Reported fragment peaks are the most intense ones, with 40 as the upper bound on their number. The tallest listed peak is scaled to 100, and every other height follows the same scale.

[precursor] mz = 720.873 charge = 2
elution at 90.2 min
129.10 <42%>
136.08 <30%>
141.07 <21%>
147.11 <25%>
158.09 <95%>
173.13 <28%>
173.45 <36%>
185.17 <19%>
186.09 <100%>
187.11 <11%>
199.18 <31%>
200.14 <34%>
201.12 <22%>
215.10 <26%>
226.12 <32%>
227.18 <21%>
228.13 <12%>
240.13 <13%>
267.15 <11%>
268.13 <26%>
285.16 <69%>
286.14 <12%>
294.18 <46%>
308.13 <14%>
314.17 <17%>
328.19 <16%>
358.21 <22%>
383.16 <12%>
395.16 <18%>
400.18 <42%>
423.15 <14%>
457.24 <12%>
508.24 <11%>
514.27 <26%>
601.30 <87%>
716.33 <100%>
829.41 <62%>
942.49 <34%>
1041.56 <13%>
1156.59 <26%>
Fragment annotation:
ion	m/z
y1+	147.11
y2+	294.18
y3+	457.24
y4+	514.27
y5+	601.30
y6+	716.33
y7+	829.41
y8+	942.49
y9+	1041.56
y10+	1156.59
b2+	186.09
b3+	285.16
b4+	400.18
y1-H2O+	129.10
b3-H2O+	267.15
b3-NH3+	268.13
b4-NH3+	383.16
a2+	158.09
int(VD-CO)	187.11
int(II-CO)	199.18
int(VD)	215.10
int(II)	227.18
int(AVD)	286.14
int(SGY)	308.13
int(VDV)	314.17
int(DVI)	328.19
int(N[+0.9840]SGY)	423.15
immonium Y	136.08
Best candidate: NAVDVIIN[+0.9840]SGYFK [99%]
Mods: deamidation on N8 | Formula: C66H101N15O21 | Monoisotopic mass: 1439.7296 Da | Bond coverage: 11 of 12 | Source protein: Citrate lyase alpha chain (citF, D5RB15) | Position in protein: 263-275 | Organism: Fusobacterium nucleatum | Observed mass: 1439.731 Da | Order taken from the database: N1-A2

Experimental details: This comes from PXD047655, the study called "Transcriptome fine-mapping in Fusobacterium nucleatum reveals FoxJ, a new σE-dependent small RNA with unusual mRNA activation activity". Origin (species): Fusobacterium nucleatum subsp. nucleatum ATCC 23726. Sample details: strain: ATCC 23726; material: cells; genome: NZ_CP028109.1. Protease for the digest: trypsin. MS2 spectra: HCD, acquired on Orbitrap Fusion.